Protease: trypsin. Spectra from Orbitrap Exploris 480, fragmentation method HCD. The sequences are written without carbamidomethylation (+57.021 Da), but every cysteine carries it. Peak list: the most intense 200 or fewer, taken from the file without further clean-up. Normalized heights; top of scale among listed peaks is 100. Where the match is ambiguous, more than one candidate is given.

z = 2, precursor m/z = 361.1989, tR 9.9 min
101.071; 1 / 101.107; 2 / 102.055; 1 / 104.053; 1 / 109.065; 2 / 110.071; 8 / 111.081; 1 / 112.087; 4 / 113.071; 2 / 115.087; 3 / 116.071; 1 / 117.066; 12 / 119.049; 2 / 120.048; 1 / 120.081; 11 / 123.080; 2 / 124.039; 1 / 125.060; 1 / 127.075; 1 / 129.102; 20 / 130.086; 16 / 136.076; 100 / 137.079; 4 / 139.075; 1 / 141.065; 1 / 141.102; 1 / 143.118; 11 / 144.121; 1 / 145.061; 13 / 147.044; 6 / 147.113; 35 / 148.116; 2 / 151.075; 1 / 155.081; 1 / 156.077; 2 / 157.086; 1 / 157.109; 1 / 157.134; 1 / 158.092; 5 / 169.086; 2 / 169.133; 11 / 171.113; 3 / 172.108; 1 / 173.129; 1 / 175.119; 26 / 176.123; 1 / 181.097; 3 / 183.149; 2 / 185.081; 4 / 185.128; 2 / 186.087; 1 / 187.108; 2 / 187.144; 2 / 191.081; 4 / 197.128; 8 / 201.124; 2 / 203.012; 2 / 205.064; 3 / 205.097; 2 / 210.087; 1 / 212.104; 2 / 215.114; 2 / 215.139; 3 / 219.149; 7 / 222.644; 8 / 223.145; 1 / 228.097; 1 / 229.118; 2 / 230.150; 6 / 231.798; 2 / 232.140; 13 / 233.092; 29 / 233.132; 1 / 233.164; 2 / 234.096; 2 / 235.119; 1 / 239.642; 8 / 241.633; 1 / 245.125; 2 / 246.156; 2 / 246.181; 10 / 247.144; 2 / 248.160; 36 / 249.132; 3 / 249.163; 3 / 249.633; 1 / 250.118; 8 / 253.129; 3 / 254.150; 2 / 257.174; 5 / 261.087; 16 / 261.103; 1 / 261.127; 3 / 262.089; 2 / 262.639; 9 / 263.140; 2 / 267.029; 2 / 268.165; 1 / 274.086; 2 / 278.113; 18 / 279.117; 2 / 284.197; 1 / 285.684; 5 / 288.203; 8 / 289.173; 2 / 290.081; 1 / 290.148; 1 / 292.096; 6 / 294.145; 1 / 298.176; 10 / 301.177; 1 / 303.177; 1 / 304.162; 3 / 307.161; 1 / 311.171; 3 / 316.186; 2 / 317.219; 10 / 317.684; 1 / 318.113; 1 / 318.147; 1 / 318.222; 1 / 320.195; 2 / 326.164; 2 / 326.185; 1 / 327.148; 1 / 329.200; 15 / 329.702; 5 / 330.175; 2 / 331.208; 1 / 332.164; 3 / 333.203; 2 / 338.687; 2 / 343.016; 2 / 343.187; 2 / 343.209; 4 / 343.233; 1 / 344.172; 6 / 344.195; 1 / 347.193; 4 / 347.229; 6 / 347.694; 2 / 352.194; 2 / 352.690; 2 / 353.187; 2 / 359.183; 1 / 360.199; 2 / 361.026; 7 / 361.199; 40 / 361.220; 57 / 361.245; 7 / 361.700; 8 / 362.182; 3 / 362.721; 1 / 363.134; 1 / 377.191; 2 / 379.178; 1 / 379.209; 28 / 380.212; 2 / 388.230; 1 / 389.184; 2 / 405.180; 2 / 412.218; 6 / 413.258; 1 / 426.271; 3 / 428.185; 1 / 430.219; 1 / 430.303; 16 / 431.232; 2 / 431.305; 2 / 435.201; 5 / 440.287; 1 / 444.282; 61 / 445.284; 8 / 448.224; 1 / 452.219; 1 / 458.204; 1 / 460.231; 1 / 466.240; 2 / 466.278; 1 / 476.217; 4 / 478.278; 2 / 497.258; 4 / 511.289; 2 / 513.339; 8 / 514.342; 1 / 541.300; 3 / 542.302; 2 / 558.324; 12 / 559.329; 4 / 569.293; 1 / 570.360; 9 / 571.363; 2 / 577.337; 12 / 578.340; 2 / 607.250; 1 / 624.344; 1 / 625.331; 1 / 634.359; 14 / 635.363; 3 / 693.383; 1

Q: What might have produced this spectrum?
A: SGM(+15.99)LAVK
Reliability: very strong, 99%
Next best: none close

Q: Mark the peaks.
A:
* 361.20 = p++
* 147.11 = y1+
* 129.10 = y1-H2O+
* 430.30 = y4+
* 130.09 = y1-NH3+
* 329.20 = p-CH4SO++
* 634.36 = y6+
* 145.06 = b2+
* 577.34 = y5+
* 117.07 = a2+
* 317.22 = y3+
* 246.18 = y2+
* 570.36 = y6-CH4SO+
* 361.70 = p++ iso1
* 513.34 = y5-CH4SO+
* 292.10 = b3+
* 412.22 = b5-CH4SO+
* 257.17 = y5-CH4SO++
* 329.70 = p-CH4SO++ iso1
* 285.68 = y6-CH4SO++
* 476.22 = b5+
* 635.36 = y6+ iso1
* 578.34 = y5+ iso1
* 274.09 = b3-H2O+
* 431.31 = y4+ iso1
* 511.29 = b6-CH4SO+
* 289.17 = y5++
* 101.11 = imm(K)
* 571.36 = y6-CH4SO+ iso1
* 352.19 = p-H2O++
* 405.18 = b4+
* 148.12 = y1+ iso1
* 228.10 = b3-CH4SO+
* 514.34 = y5-CH4SO+ iso1
* 448.22 = a5+
* 458.20 = b5-H2O+
* 317.68 = y6++
* 104.05 = imm(M)

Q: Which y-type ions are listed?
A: y1, y2, y3, y4, y5 and y6.

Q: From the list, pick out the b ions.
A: b2, b3, b4 and b5.

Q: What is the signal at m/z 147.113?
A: The peak at m/z 147.113 is y1+: the last residue (K), charge 1+.